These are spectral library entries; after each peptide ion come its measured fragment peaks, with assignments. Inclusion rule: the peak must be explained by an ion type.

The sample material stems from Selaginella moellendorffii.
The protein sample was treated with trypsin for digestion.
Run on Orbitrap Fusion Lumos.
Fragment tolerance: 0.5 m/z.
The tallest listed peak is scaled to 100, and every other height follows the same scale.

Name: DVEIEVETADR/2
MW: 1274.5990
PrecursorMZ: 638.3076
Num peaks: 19
344.25 17 b3
457.38 24 b4
462.38 25 y4
531.48 27 y9++
586.34 44 b5
591.44 39 y5
592.38 14 y5 M+1
629.61 100 parent-H2O++
685.48 24 b6
690.57 35 y6
814.62 24 b7
819.57 63 y7
820.63 22 y7 M+1
897.64 34 b8-H2O
915.65 18 b8 or y8-NH3
932.67 35 y8
933.72 13 y8 M+1
968.67 16 b9-H2O
1061.76 31 y9
ID confidence: very high

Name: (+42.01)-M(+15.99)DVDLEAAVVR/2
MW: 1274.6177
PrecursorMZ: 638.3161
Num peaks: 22
274.30 25 y2
373.42 43 y3
404.41 66 b3
444.52 31 y4
515.57 33 y5
519.37 31 b4
626.51 23 y6-H2O
629.71 49 parent-H2O++
644.57 21 y6
740.59 22 y7-NH3
757.70 22 y7
761.48 25 b6
832.58 36 b7
872.73 100 y8
873.67 33 y8 M+1
903.59 75 b8
904.61 30 b8 M+1
953.79 25 y9-H2O
1002.65 60 b9
1003.70 31 b9 M+1
1086.82 47 y10
1101.73 30 b10
ID confidence: very high

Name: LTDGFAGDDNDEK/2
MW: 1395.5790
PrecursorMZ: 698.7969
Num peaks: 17
534.36 22 b5
587.40 21 b6-H2O
605.46 19 b6
620.48 19 y5
642.42 19 y12++
644.55 12 b7-H2O
690.11 100 parent-H2O++
735.58 17 y6
792.52 76 y7
793.47 26 y7 M+1
863.51 100 y8
864.58 29 y8 M+1
1010.62 14 y9
1067.71 22 y10
1121.80 14 b11
1182.71 46 y11
1183.68 21 y11 M+1
ID confidence: very high